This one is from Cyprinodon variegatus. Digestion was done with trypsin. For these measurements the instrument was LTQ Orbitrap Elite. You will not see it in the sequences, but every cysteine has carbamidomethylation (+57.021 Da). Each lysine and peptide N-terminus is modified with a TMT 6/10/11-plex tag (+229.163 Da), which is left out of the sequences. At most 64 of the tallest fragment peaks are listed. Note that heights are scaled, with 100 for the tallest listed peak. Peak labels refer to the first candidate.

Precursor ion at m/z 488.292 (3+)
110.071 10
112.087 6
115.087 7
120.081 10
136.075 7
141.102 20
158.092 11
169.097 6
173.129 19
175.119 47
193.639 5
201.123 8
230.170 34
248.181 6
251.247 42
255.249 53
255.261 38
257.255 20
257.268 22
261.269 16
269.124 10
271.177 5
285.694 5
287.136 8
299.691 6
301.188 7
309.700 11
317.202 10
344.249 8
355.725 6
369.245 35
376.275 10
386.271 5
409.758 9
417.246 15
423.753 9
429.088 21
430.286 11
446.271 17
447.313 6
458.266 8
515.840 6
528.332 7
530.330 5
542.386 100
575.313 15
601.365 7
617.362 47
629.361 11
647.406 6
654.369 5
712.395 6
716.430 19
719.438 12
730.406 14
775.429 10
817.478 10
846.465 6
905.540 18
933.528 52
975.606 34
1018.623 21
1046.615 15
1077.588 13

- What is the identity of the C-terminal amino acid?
  That is arginine (R).

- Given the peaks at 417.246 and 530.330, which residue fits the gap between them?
  Here the gap is 113.084, a match for leucine or isoleucine (L/I) with its residue mass of 113.084.

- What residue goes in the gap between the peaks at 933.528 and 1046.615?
  Delta = 113.087; match: leucine or isoleucine (L/I) (residue mass 113.084).

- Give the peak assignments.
  175.119 -> y1+ +R | 417.246 -> y3+ +IE | 530.330 -> y4+ +L | 617.362 -> y5+ +S | 716.430 -> y6+ +V | 817.478 -> y7+ +T | 1077.588 -> y9+ +PY | 386.271 -> b1+ +R | 193.639 -> b1++ | 423.753 -> b5++ | 933.528 -> b6+ +S | 1046.615 -> b7+ +L | 158.092 -> y1-NH3+ | 287.136 -> y2-NH3+ | 629.361 -> b3-NH3+ | 730.406 -> b4-NH3+ | 458.266 -> b6-H2O++ | 905.540 -> a6+ | 1018.623 -> a7+ | 112.087 -> R-NH3 immonium | 136.075 -> Y immonium | 230.170 -> tag ion

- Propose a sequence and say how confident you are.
  RPYTVSLIER - high